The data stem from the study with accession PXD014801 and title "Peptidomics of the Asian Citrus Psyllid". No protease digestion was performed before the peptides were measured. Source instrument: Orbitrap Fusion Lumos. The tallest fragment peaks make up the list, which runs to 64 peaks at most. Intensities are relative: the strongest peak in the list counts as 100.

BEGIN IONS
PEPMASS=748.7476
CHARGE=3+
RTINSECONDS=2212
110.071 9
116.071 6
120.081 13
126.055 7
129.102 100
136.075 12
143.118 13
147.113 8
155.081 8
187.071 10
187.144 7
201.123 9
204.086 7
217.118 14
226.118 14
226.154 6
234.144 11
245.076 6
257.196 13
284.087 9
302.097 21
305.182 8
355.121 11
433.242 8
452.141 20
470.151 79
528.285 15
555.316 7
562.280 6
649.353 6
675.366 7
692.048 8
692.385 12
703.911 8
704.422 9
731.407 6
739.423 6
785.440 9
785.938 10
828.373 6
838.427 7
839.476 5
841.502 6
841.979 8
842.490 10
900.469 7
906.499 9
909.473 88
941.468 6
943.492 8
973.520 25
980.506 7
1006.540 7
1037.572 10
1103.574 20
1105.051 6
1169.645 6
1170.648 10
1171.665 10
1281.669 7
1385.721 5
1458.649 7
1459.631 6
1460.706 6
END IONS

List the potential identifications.
GIKKPQERGDLIAYLEQASK
Certainty: very strong

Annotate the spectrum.
y1 (147.113), y2 (234.144), y3 (305.182), y4 (433.242), y5 (562.280), y6 (675.366), y7 (838.427), y8 (909.473), y17^2 (973.520), y17^3 (649.353), y18^2 (1037.572), y18^3 (692.048), b10^2 (555.316), b13^2 (703.911), b14^2 (785.440), b15^2 (841.979), b16^2 (906.499), y1-18 (129.102), y2-17 (217.118), y16-18^2 (900.469), a2 (143.118), immonium Y (136.075), y18^3+i (692.385), b14^2+i (785.938)